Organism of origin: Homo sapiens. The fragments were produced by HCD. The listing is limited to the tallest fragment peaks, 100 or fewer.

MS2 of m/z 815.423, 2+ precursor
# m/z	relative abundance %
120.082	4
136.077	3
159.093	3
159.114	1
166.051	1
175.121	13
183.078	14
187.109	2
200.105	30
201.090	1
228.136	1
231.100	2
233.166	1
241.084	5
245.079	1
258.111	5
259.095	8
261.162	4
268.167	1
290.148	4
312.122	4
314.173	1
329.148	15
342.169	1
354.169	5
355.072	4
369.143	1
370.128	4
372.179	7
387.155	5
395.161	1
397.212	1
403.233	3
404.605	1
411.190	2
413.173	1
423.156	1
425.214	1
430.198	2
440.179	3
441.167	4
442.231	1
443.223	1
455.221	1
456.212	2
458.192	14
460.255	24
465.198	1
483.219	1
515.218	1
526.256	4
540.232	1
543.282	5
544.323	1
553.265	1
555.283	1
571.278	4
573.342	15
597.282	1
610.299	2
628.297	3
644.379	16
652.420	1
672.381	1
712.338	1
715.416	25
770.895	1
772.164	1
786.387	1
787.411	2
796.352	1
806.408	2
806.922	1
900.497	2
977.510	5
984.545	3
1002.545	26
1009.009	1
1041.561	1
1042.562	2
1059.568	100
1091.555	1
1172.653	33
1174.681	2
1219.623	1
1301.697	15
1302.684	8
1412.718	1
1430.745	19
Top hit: AQEELGWTAALGLDR
Conf.: high
PTMs: none; Share of listed intensity explained: 81%; Bond coverage: 12 of 14; From protein: UDP-glucose 4-epimerase (GALE, Q14376); Residues: 314-328; Stretches of unproven order: A1-Q2, W7-T8
Interpreted peaks: 159.09 = immonium W; 175.12 = y(1)+; 183.08 = b(2)-NH3+; 200.11 = b(2)+; 231.10 = int. EE-CO; 241.08 = int. EE-H2O; 258.11 = int. QE; 259.10 = int. EE; 290.15 = y(2)+; 312.12 = b(3)-NH3+; 329.15 = b(3)+; 354.17 = int. EEL-H2O; 369.14 = int. QEE-H2O; 372.18 = int. EEL; 387.16 = int. QEE; 403.23 = y(3)+; 430.20 = a(4)+; 440.18 = b(4)-H2O+; 441.17 = b(4)-NH3+; 458.19 = b(4)+; 460.26 = y(4)+; 543.28 = a(5)+; 553.27 = b(5)-H2O+; 571.28 = b(5)+; 573.34 = y(5)+; 628.30 = b(6)+; 644.38 = y(6)+; 715.42 = y(7)+; 770.90 = y(14)-H2O++; 1002.55 = y(9)+; 1041.56 = y(10)-H2O+; 1059.57 = y(10)+; 1172.65 = y(11)+; 1301.70 = y(12)+; 1412.72 = y(13)-H2O+; 1430.75 = y(13)+